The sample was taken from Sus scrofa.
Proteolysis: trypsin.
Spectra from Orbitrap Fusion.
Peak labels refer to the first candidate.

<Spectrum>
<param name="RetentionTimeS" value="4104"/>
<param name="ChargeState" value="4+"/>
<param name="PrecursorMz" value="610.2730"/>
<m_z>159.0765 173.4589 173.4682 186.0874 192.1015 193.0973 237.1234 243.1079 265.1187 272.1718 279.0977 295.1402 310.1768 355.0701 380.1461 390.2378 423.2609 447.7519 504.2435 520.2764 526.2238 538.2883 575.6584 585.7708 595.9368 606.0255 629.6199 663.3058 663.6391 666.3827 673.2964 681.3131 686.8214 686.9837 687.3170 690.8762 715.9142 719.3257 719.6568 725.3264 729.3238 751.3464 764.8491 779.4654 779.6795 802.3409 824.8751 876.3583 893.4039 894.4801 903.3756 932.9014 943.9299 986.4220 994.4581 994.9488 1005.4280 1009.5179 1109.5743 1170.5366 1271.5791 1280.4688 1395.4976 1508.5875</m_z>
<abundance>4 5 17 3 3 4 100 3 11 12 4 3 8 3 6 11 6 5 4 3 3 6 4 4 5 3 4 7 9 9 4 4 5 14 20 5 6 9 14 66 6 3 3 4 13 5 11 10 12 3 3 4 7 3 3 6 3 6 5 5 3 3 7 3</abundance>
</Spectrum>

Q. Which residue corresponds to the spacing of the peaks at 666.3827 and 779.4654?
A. The separation is 113.0827, consistent with leucine or isoleucine (L/I) at residue mass 113.0841.

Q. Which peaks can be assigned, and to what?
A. 310.18 y2 +YK, 423.26 y3 +I, 538.29 y4 +D, 666.38 y5 +K, 779.47 y6 +I, 390.24 y6 2+, 447.75 y7 2+ +D, 1009.52 y8 +D, 1170.54 y9 +C[Carboxymethyl], 585.77 y9 2+, 1271.58 y10 +T, 686.82 y11 2+ +T, 751.35 y12 2+ +E, 824.88 y13 2+ +F, 893.40 y14 2+ +H, 595.94 y14 3+, 943.93 y15 2+ +T, 629.62 y15 3+, 994.46 y16 2+ +T, 663.31 y16 3+, 686.98 y17 3+ +A, 725.33 y18 3+ +D, 779.68 y19 3+ +Y, 265.12 b2 +TY, 380.15 b3 +D, 520.28 y4-H2O, 237.12 a2, 279.10 internal YD, 663.64 y16 3+ M+1, 687.32 y17 3+ M+1

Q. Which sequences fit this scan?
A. TYDATTHFETTC[Carboxymethyl]DDIKDIYK (prob. 99%)

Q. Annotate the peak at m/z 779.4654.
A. The ion observed at m/z 779.4654 is y6. It represents the last 6 residues (IKDIYK), charge 1+.

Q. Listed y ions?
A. y2, y3, y4, y5, y6, y7, y8, y9, y10, y11, y12, y13, y14, y15, y16, y17, y18 and y19.

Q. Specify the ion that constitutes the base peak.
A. m/z 237.1234 is assigned as a2, that is, the first 2 residues (TY), charge 1+, minus CO.